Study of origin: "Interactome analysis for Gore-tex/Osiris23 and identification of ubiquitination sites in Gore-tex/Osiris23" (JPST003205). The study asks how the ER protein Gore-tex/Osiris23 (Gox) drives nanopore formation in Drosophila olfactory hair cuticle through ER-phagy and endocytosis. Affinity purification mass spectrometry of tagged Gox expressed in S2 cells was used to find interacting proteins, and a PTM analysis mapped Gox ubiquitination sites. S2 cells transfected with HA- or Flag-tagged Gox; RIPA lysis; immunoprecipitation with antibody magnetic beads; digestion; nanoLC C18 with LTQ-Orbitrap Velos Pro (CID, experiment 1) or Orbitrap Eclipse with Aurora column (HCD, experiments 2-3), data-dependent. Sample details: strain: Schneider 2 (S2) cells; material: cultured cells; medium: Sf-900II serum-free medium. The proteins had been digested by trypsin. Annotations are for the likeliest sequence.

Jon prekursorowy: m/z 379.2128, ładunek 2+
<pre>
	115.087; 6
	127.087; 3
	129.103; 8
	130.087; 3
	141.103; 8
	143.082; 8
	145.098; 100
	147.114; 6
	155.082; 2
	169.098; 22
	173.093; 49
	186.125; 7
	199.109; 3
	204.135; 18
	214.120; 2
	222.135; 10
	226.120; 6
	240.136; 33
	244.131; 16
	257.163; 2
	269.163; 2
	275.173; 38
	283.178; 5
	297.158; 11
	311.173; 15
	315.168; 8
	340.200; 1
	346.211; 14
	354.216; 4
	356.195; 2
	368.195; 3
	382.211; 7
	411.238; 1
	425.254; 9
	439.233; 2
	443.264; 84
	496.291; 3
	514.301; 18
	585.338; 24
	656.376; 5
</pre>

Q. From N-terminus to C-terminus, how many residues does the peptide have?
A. The peptide is 9 residues long.

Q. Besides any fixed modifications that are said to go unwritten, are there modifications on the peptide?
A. No modification to report.

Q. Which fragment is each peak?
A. y1 (147.114), y2 (204.135), y3 (275.173), y4 (346.211), y5 (443.264), y5++ (222.135), y6 (514.301), y7 (585.338), y8 (656.376), b2 (173.093), b3 (244.131), b4 (315.168), y1-H2O (129.103), y1-NH3 (130.087), y2-H2O (186.125), y3-H2O (257.163), b2-H2O (155.082), b3-H2O (226.120), b4-H2O (297.158), a2 (145.098), internal AA-CO (115.087), internal AP-CO (141.103), internal AA (143.082), internal AP (169.098), internal AAA (214.120), internal AAP (240.136), internal AAAP (311.173)

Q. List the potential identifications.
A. TAAAPAAGK, probability 0.99